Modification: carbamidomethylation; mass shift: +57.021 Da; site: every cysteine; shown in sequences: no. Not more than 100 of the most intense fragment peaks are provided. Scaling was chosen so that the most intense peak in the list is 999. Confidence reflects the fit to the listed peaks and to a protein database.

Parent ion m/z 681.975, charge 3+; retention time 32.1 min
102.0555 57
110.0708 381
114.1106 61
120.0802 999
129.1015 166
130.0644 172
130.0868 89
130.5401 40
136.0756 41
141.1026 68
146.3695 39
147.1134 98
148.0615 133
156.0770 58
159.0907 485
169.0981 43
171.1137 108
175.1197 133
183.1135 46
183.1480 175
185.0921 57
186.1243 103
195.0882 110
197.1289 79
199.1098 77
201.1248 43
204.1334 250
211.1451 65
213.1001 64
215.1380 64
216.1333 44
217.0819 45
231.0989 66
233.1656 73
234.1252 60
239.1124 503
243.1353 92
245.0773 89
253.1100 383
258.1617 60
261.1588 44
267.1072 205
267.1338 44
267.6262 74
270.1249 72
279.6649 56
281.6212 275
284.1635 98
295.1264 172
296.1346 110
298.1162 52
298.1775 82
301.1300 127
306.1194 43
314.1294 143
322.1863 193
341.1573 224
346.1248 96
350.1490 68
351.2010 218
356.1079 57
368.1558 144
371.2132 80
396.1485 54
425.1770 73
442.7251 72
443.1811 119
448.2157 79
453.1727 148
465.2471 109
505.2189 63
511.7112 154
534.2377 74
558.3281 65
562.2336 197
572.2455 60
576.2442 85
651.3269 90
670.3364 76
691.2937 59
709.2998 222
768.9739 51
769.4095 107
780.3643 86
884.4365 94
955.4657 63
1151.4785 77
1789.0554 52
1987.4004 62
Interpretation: HETHGFPTDEIEWNFGK
Assignment confidence: almost certain
Molecular formula: C93H126N24O29 | Theoretical neutral mass: 2042.9123 Da | Share of listed intensity explained: 61% | Cleavages seen: 13 of 16 | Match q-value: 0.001
Assigned peaks:
- 102.06: E immonium
- 110.07: H immonium
- 120.08: F immonium
- 129.10: y1-H2O
- 130.09: y1-NH3
- 147.11: y1
- 159.09: W immonium
- 186.12: y2-H2O
- 195.09: int(HG)
- 204.13: y2
- 215.14: int(EI-CO)
- 217.08: int(TD)
- 231.10: int(ET)
- 239.11: a2
- 243.14: int(EI)
- 245.08: int(DE)
- 253.11: b4++
- 267.11: b2
- 281.62: b5++
- 296.13: int(THG)
- 301.13: int(WN)
- 346.12: int(TDE)
- 350.15: b3-H2O
- 351.20: y3
- 368.16: b3
- 425.18: int(ETHG)
- 448.22: y4-NH3
- 465.25: y4
- 505.22: b4
- 511.71: b9++
- 534.24: a5
- 562.23: b5
- 576.24: b10++
- 651.33: y5
- 691.29: b6-H2O
- 709.30: b6
- 780.36: y6
- 1151.48: b10

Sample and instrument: The study covers Rattus norvegicus and Clonorchis sinensis. Experimental condition: time: adult stage. Digestion protease: trypsin. Recorded on LTQ Orbitrap Elite.